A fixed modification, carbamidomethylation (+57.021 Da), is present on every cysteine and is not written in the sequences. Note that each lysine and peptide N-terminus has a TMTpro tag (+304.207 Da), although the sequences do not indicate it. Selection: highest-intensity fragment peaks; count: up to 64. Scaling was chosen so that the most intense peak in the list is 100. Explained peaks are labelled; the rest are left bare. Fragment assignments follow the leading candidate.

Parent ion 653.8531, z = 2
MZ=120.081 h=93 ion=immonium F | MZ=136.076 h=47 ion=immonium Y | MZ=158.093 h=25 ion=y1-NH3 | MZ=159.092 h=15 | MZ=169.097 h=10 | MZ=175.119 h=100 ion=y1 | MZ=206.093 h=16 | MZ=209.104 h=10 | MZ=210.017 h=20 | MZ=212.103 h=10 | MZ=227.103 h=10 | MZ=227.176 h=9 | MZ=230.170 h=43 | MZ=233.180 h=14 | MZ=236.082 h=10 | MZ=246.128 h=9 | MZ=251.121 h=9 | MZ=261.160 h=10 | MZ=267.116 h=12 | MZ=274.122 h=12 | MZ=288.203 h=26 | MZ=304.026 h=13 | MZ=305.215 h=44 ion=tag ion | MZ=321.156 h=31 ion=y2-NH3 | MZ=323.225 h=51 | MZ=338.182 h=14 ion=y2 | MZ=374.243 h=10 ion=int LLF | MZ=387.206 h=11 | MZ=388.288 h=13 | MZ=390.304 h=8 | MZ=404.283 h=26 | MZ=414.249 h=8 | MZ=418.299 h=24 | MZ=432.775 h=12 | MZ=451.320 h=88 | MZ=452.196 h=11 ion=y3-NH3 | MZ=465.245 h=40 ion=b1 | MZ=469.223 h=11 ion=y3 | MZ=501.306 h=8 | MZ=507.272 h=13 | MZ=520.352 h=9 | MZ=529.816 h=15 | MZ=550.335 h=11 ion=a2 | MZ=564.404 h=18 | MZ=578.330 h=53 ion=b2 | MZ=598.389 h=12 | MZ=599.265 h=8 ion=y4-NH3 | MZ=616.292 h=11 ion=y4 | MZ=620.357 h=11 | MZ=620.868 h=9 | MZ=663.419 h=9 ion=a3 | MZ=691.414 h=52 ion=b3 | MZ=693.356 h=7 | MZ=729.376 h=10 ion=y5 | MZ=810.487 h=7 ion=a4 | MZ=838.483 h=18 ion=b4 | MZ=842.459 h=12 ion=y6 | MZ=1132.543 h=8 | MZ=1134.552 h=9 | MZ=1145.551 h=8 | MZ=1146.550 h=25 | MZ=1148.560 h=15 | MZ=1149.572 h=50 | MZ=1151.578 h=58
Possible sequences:
- CLLFMYR | 99%
Formula: C54[13C]7H96N12[15N]2O13S2; Precursor error: +1.4 ppm; Matched intensity: 44%; Backbone bonds with an ion: 6 of 6; Observed mass: 1305.692 Da; Order taken from the database: none

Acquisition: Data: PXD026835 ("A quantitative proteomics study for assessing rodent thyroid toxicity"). The sample originates from Rattus norvegicus. Experimental condition: strain: Wistar (RjHan:WI), male; material: liver; fraction: 1. Proteolysis was carried out with trypsin. These are HCD spectra acquired on Q Exactive HF.